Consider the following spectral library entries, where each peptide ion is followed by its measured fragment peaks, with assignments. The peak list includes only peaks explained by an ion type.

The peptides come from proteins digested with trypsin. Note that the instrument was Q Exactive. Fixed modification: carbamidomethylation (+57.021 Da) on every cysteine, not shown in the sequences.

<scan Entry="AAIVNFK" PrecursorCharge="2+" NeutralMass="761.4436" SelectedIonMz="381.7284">
<Mz>115.086 120.081 129.102 130.086 143.081 147.112 157.133 185.128 185.164 213.159 214.119 234.123 262.117 294.181 327.201 391.198 408.223 507.291 620.373 691.412</Mz>
<RelativeIntensity>98 84 100 50 34 87 62 26 17 14 31 24 7 56 29 25 56 77 36 11</RelativeIntensity>
<label>"a2" "imm(F)" "y1-H2O" "y1-NH3" "b2" "y1" "int AI-CO" "int AI" "int IV-CO" "int IV" "int VN" "int NF-CO" "int NF" "y2" "int IVN" "y3-NH3" "y3" "y4" "y5" "y6"</label>
</scan>
Reliability: 99%

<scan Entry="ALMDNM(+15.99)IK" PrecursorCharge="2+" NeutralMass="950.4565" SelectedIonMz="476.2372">
<Mz>104.054 129.103 130.087 147.113 157.134 185.129 230.078 247.075 260.198 361.117 377.114 457.276 508.155 521.279 572.303 636.306 767.344</Mz>
<RelativeIntensity>14 25 21 26 100 16 5 4 7 14 8 15 10 6 10 6 27</RelativeIntensity>
<label>"imm(M)" "y1-H2O" "y1-NH3" "y1" "a2" "b2" "int DN" "int MD" "y2" "int MDN" "int DNM(+15.99)" "y4-CH4SO" "int MDNM(+15.99)" "y4" "y5-CH4SO" "y5" "y6"</label>
</scan>
Reliability: 95%